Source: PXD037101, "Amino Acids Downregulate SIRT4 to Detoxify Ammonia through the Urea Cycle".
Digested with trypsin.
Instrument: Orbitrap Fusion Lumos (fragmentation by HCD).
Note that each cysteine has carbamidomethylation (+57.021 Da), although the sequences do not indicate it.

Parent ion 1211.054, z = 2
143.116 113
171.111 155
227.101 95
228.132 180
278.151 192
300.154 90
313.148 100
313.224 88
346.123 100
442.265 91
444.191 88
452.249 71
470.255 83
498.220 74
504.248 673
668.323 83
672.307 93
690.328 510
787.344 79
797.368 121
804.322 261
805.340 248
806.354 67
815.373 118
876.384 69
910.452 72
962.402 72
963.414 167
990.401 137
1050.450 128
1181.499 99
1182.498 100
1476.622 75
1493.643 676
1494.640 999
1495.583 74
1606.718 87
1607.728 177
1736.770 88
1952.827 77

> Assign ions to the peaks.
a2	143.116
b2	171.111
internal PE	227.101
b3	228.132
y2	278.151
internal GLE	300.154
internal PSQ	313.148
internal ESE	346.123
a5	442.265
internal PSQM	444.191
b5-H2O	452.249
b5	470.255
y4	504.248
b7-H2O	668.323
y5-H2O	672.307
y5	690.328
y6-H2O	787.344
b8-H2O	797.368
y6	805.340
b8	815.373
y7	876.384
b9-H2O	910.452
y8	963.414
y9	1050.450
y10	1181.499
y10 13C	1182.498
y13-NH3	1476.622
y13	1493.643
y13 13C	1494.640
y14	1606.718

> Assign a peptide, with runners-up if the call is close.
#1 GLGLESEELPSQMSSADWPEMK (99%)

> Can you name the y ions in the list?
y2, y4, y5, y6, y7, y8, y9, y10, y13 and y14.